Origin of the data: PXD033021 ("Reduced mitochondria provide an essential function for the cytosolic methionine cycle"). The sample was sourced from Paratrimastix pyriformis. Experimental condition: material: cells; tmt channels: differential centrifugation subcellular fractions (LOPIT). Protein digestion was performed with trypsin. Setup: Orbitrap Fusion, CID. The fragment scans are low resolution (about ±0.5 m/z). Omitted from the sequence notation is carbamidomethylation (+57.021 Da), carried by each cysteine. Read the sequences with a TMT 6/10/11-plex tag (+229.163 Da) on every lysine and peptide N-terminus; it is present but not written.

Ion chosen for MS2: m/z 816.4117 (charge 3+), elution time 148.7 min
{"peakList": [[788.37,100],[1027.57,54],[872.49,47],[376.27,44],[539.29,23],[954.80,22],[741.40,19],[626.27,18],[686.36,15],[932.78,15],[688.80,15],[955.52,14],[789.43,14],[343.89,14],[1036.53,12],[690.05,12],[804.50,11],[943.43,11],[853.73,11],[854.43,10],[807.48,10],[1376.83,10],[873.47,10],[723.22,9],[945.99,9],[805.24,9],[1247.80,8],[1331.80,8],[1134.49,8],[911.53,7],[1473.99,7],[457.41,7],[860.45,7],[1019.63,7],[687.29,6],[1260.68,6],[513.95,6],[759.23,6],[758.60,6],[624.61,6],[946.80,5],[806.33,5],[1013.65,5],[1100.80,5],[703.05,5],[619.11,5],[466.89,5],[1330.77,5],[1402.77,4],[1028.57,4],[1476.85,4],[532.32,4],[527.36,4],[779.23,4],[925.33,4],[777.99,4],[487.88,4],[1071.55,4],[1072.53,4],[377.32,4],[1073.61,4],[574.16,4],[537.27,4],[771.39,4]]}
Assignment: QFQADLSDLEQAMDSYK (0.99)
Molecular formula: C101[13C]8H169N23[15N]2O36S; Theoretical neutral mass: 2446.2092 Da; Explained intensity: 60%; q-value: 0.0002; Protein: Uncharacterized protein (PAPYR_3099, A0ABQ8UUS4); Taxon: Paratrimastix pyriformis; Observed mass: 2446.213 Da; Residues whose order the peaks leave open: Q1-L6, L9-E10
Marked peaks: b12^2 at 788.37, b16-H2O^2 at 1027.57, y5 or y13^2 at 872.49, y1 at 376.27, y2 at 539.29, b15^2 at 954.80, y4 at 741.40, y3 at 626.27, b4-H2O at 686.36, b10^2 at 688.80, b16^2 or y16-H2O^2 at 1036.53, y6 at 943.43, b13^2 at 853.73, b10 at 1376.83, b15-H2O^2 at 945.99, b8 at 1134.49, b14^2 at 911.53, b7 at 1019.63, y11^2 at 758.60, y7 at 1071.55, y1 13C at 377.32